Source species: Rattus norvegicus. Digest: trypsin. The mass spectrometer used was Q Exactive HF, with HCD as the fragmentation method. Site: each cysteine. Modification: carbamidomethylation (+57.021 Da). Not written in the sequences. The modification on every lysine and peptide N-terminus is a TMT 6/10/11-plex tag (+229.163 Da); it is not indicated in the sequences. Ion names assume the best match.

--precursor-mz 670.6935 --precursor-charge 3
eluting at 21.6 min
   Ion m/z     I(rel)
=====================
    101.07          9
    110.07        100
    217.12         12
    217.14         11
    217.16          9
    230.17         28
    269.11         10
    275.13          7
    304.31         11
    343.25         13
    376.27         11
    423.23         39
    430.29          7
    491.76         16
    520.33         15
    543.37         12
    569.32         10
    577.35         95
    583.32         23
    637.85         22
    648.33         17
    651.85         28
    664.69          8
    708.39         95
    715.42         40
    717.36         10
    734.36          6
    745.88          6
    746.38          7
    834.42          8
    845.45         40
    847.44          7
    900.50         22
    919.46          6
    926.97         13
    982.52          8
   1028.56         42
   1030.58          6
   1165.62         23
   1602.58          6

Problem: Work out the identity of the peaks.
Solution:
376.27 y1+ +K
520.33 y3+ +GS
577.35 y4+ +G
708.39 y5+ +M
845.45 y6+ +H
423.23 y6++
982.52 y7+ +H
491.76 y7++
648.33 y10++ +GQQ
734.36 y12++ +GD
834.42 y14++ +SI
343.25 b1+ +L
430.29 b2+ +S
543.37 b3+ +I
715.42 b5+ +GD
900.50 b7+ +GQ
1028.56 b8+ +Q
1165.62 b9+ +H
583.32 b9++
651.85 b10++ +H
717.36 b11++ +M
745.88 b12++ +G
664.69 p-H2O+++
269.11 internal HM
275.13 internal HH
101.07 Imm-Q
110.07 Imm-H
230.17 intact tag
746.38 b12++ M+1

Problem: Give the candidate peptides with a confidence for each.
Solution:
1. LSIGDGQQHHMGGSK (0.99)